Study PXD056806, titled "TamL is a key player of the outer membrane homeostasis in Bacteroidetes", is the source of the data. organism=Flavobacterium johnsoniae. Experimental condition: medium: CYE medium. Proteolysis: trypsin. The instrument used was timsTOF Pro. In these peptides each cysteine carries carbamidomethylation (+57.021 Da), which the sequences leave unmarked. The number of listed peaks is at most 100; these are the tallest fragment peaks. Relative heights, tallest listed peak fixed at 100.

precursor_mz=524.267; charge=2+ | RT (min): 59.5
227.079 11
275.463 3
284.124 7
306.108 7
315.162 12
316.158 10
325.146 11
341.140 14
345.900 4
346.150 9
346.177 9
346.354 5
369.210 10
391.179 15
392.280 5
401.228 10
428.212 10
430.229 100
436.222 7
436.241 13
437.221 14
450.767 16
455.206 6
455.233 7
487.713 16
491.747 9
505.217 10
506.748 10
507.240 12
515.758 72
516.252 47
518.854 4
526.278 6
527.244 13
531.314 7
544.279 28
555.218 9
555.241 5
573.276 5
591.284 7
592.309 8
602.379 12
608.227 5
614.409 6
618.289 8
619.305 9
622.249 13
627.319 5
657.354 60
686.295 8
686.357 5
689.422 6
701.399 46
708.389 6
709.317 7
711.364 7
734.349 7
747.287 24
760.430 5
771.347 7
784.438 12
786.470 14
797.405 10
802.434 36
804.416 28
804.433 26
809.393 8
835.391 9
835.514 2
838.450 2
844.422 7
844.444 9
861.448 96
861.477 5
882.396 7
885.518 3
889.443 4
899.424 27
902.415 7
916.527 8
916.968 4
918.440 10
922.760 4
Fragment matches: 430.229 y4 | 861.448 y8 | 515.758 p-NH3++ | 657.354 y6 | 544.279 y5 | 804.433 y7 | 391.179 b3 | 527.244 y5-NH3 | 315.162 y3-H2O | 284.124 internal-PEG | 844.422 y8-NH3
Shortlist:
1. WGFINPEGK	very high
Chemical formula: C50H70N12O13
Share of listed intensity explained: 37%
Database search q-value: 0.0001
Taxon: Flavobacterium johnsoniae
Neutral mass: 1046.519 Da
Order not shown by the fragments: P6-K9